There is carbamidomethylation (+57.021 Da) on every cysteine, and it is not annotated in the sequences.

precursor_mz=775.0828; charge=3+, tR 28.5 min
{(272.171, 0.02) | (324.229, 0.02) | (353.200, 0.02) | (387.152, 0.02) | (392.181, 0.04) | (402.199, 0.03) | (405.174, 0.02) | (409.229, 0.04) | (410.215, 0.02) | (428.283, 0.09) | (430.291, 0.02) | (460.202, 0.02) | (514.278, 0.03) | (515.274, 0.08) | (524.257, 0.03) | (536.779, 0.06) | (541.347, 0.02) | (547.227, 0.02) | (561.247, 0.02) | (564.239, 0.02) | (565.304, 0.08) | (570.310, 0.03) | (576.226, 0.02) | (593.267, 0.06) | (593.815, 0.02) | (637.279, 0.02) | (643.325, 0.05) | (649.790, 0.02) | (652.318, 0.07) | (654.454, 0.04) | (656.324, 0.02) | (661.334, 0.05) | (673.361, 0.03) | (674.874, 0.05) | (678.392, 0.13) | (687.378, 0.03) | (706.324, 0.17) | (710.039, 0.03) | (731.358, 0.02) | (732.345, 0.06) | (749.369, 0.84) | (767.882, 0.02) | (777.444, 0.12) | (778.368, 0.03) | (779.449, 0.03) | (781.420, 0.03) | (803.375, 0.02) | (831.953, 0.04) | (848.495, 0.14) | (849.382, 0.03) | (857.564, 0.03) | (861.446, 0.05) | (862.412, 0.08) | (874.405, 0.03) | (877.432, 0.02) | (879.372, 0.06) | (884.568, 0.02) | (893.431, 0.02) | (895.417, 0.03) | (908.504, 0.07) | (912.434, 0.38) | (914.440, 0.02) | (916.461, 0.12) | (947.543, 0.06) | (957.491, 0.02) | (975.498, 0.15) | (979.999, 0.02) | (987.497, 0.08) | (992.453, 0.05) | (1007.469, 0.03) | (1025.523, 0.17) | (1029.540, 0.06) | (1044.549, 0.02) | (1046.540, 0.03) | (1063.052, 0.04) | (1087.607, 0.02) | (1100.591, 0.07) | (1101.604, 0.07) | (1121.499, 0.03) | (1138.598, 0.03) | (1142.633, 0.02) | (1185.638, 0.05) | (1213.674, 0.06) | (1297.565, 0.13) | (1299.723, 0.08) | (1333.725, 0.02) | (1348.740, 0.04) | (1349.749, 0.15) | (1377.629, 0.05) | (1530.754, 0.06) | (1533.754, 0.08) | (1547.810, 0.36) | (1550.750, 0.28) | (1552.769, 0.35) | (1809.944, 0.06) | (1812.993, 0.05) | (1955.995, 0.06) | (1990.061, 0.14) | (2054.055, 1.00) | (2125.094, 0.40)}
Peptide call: VVAPFM(+15.99)SNIPLLLYPQDHPR [99%]
Calculated monoisotopic mass: 2322.2195 Da
Intensity explained: 49%
Backbone bonds with an ion: 14 of 19
Protein: Prosaposin (Psap, Q61207)
Residues: 166-185
Protein's organism: Mus musculus
Observed mass: 2322.227 Da
Stretches of unproven order: P4-F5, S7-N8, P10-L11, P19-R20
Annotated peaks:
- y2, 272.171
- IPL internal, 324.229
- y3, 409.229
- y4, 524.257
- b6-H2O, 643.325
- y5, 652.318
- b6, 661.334
- y11 2+, 674.874
- PFM(+15.99)SNI internal, 706.324
- y6-H2O, 731.358
- y6-NH3, 732.345
- y6, 749.369
- y14 2+, 831.953
- b8, 862.412
- y7-NH3, 895.417
- y7, 912.434
- b9-H2O, 957.491
- b9, 975.498
- y8, 1025.523
- y18 2+, 1063.052
- y9, 1138.598
- b11, 1185.638
- y11, 1348.740
- y15, 1809.944
- y17-CH4SO, 1990.061
- y17, 2054.055
- y18, 2125.094

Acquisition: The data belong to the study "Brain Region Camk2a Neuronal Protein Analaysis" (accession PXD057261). This one is from Mus musculus. Experimental condition: extract: BONCAT-labelled protein enrichment (DBCO beads). The sample was digested using trypsin. Spectrometer: timsTOF Pro.